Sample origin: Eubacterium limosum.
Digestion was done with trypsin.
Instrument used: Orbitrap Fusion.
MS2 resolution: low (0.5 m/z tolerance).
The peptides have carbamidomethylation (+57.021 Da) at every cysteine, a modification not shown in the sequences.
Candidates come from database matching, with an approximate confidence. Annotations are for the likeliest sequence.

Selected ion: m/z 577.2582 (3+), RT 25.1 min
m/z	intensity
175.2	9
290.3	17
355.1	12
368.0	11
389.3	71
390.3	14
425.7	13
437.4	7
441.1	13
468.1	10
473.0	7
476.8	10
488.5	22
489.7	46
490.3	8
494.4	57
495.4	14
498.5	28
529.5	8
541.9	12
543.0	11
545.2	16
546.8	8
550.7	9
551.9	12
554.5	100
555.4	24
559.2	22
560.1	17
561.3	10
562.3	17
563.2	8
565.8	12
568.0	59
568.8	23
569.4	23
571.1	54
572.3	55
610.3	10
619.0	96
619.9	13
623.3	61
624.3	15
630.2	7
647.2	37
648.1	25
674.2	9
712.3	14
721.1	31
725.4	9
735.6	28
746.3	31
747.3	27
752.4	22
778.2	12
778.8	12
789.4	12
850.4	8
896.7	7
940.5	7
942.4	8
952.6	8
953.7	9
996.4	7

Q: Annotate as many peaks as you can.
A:
y1: 175.2
y2: 290.3
b8^2+: 425.7
y3: 437.4
y7^2+: 441.1
b9^2+: 489.7
y4: 494.4
y4 isotope: 495.4
y8^2+: 498.5
b10^2+: 554.5
b6: 572.3
b11^2+: 619.0
y5: 623.3
y5 isotope: 624.3
b12^2+: 647.2
b13^2+: 721.1
y6: 752.4
b8: 850.4

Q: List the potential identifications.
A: RGGMAVYDQEEGFDR, 99%

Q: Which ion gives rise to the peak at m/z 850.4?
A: The ion b8 gives the peak at m/z 850.4; it corresponds to the first 8 residues (RGGMAVYD), charge 1+.

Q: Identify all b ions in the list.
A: b6, b8, b9, b10, b11, b12 and b13.

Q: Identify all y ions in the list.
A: y1, y2, y3, y4, y5, y6, y7 and y8.

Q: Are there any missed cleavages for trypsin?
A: 1 missed: after R1.